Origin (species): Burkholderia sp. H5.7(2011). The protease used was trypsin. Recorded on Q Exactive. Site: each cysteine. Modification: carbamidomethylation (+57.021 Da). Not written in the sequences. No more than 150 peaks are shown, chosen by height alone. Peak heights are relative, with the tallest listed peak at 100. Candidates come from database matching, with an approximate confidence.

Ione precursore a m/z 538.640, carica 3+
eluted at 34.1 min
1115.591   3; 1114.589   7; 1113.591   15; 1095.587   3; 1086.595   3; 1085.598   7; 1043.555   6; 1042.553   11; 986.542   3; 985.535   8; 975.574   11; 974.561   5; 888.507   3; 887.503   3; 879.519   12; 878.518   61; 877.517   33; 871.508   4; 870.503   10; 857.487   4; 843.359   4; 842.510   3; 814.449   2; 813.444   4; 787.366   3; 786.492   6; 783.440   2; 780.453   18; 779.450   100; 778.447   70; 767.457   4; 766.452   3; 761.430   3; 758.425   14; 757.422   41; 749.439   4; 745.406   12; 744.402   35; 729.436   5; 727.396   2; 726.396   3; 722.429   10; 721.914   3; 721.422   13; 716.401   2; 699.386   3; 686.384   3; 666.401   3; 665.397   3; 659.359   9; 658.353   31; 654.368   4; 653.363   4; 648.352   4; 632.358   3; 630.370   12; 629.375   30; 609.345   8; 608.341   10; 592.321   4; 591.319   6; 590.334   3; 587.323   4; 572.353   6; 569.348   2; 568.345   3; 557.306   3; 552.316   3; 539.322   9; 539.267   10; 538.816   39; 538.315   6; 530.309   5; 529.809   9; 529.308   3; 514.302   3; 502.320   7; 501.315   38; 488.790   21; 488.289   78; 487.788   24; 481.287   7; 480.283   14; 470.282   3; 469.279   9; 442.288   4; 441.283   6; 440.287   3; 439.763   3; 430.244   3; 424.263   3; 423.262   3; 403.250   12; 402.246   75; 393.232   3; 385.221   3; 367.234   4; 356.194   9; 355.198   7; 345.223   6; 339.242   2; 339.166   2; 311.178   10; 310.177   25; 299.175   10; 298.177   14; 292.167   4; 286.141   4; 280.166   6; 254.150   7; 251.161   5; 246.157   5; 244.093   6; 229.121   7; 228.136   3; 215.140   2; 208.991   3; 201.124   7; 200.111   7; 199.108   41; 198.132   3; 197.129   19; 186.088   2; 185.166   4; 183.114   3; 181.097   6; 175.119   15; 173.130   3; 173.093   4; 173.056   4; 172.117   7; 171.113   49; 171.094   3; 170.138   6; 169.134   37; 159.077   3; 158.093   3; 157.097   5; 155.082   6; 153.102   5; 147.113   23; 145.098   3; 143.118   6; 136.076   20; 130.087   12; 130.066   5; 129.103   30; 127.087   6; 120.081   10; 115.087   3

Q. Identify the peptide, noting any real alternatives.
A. ATTRVEVLDGAVGVAR
Confidence in the match: 99%

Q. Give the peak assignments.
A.
  175.12 y1
  246.16 y2
  345.22 y3
  402.25 y4
  501.32 y5
  251.16 y5²⁺
  572.35 y6
  629.38 y7
  744.40 y8
  857.49 y9
  1085.60 y11
  173.09 b2
  430.24 b4
  529.31 b5
  658.35 b6
  757.42 b7
  870.50 b8
  985.54 b9
  1042.55 b10
  1113.59 b11
  557.31 b11²⁺
  158.09 y1-NH3
  385.22 y4-NH3
  726.40 y8-H2O
  155.08 b2-H2O
  1095.59 b11-H2O
  145.10 a2
  842.51 a8
  228.14 GAV internal
  244.09 DGA internal
  286.14 LDG internal
  403.25 y4 M+1
  502.32 y5 M+1
  659.36 b6 M+1
  727.40 y8-H2O M+1
  745.41 y8 M+1
  758.43 b7 M+1
  871.51 b8 M+1
  986.54 b9 M+1
  1043.56 b10 M+1
  1086.60 y11 M+1
  1114.59 b11 M+1
  1115.59 b11 M+2

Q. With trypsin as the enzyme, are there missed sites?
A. 1, after R4.

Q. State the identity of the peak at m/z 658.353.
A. Identity of m/z 658.353: b6 - the first 6 residues (ATTRVE), charge 1+.

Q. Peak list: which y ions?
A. y1, y2, y3, y4, y5, y6, y7, y8, y9 and y11.